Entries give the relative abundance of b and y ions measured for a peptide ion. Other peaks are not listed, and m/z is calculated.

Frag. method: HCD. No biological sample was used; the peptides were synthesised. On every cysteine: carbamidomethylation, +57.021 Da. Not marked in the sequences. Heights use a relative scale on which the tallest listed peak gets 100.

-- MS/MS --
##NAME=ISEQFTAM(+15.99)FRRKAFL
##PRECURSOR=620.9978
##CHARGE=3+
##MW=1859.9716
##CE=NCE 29
874.451   100 y14(2+)
830.935   46 y13(2+)
766.414   32 y12(2+)
702.384   31 y11(2+)
628.850   17 y10(2+)
201.123   14 b2
865.446   9 b14(2+)
578.326   5 y9(2+)
132.102   3 y1
458.225   1 b4

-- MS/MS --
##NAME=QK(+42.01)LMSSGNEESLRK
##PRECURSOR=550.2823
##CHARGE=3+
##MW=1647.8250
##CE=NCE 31
619.296   100 y11(2+)
553.775   95 y10(2+)
675.838   88 y12(2+)
573.758   68 b10(2+)
632.373   59 y5
1106.544   45 y10
503.330   41 y4
510.259   37 y9(2+)
761.415   37 y6
466.743   27 y8(2+)
147.113   22 y1
299.171   21 b2
1019.512   20 y9
932.480   19 y8
630.328   18 b5
381.211   12 y6(2+)
543.296   6 b4
751.867   6 b13(2+)
875.458   6 y7
416.298   5 y3
1237.584   5 y11
1017.467   4 b9

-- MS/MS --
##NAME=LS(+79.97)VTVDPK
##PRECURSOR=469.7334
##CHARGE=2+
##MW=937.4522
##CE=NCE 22
244.166   100 y2
695.301   13 b6
559.309   9 y5
658.377   7 y6
825.375   6 y7
147.113   4 y1
281.090   4 b2
458.261   3 y4
359.193   2 y3
380.158   1 b3
481.206   1 b4

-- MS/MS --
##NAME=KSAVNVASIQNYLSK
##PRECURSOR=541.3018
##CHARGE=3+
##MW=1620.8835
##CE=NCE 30
752.394   100 y6
500.283   57 b5
599.351   56 b6
624.335   54 y5
757.420   52 b8
670.388   35 b7
234.145   32 y2
952.510   29 y8
865.478   21 y7
510.292   15 y4
147.113   13 y1
347.229   13 y3
433.243   12 y7(2+)
1023.547   12 y9
376.701   8 y6(2+)
379.214   7 b8(2+)
870.504   6 b9
216.134   4 b2
335.698   3 b7(2+)
512.277   3 y9(2+)
638.338   3 b12(2+)
300.179   2 b6(2+)
476.759   2 y8(2+)
668.367   2 y12(2+)
312.671   1 y5(2+)

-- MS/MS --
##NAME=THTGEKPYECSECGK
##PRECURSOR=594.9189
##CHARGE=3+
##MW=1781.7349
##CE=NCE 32
772.821   100 y13(2+)
239.114   89 b2
1129.429   66 y9
740.270   22 y6
869.313   22 y7
722.298   21 y12(2+)
565.218   19 y9(2+)
364.165   15 y3
629.266   15 y10(2+)
580.240   13 y5
1032.376   13 y8
340.162   12 b3
204.134   9 y2
147.113   6 y1
526.226   5 b5
493.208   4 y4
710.296   4 b12(2+)
376.190   3 b7(2+)
602.259   3 b10(2+)
654.321   3 b6
818.822   3 b14(2+)
522.243   2 b9(2+)

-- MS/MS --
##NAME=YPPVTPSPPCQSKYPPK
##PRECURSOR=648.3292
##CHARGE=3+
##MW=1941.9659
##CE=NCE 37
341.218   100 y3
601.305   83 y10(2+)
244.166   46 y2
261.123   31 b2
147.113   21 y1
1201.603   20 y10
552.779   18 y9(2+)
1104.551   17 y9
1385.688   15 y12
504.282   13 y4
171.113   12 y3(2+)
693.348   12 y12(2+)
743.872   11 y13(2+)
1007.498   8 y8
457.245   7 b4
558.292   7 b5
719.409   7 y6
358.176   6 b3
644.821   6 y11(2+)
847.467   6 y7
1288.635   6 y11
742.377   5 b7
720.353   4 b13(2+)

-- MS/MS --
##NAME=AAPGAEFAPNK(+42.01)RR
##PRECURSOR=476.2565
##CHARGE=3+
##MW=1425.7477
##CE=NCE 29
594.318   100 y10(2+)
642.844   52 y11(2+)
565.807   24 y9(2+)
465.767   15 y7(2+)
530.288   12 y8(2+)
143.081   6 b2
175.119   2 y1
356.714   2 y5(2+)
392.233   2 y6(2+)

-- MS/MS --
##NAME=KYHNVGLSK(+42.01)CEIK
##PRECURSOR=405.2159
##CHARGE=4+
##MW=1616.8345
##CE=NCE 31
549.270   100 y4
147.113   76 y1
406.724   65 b7(2+)
260.197   55 y2
350.182   52 b6(2+)
450.240   41 b8(2+)
699.357   40 b6
812.441   30 b7
389.239   17 y3
429.224   16 b3
642.336   15 b5
543.267   10 b4
719.376   10 y5
806.408   9 y6
899.473   9 b8
275.139   8 y4(2+)
272.137   7 b4(2+)
321.672   7 b5(2+)
535.293   7 b9(2+)
292.166   3 b2
1069.579   3 b9
360.191   2 y5(2+)
460.250   2 y7(2+)

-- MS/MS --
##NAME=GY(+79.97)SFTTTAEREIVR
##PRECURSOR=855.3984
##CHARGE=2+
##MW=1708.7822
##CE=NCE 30
175.119   100 y1
588.323   69 y10(2+)
537.799   65 y9(2+)
487.275   44 y8(2+)
1535.678   39 b13
705.373   38 y12(2+)
387.271   33 y3
661.857   30 y11(2+)
274.187   27 y2
301.058   27 b2
388.090   23 b3
672.415   22 y5
1436.609   21 b12
872.495   20 y7
1323.525   17 b11
436.751   10 y7(2+)
516.314   10 y4
1074.590   9 y9
801.458   7 y6
826.888   6 y13(2+)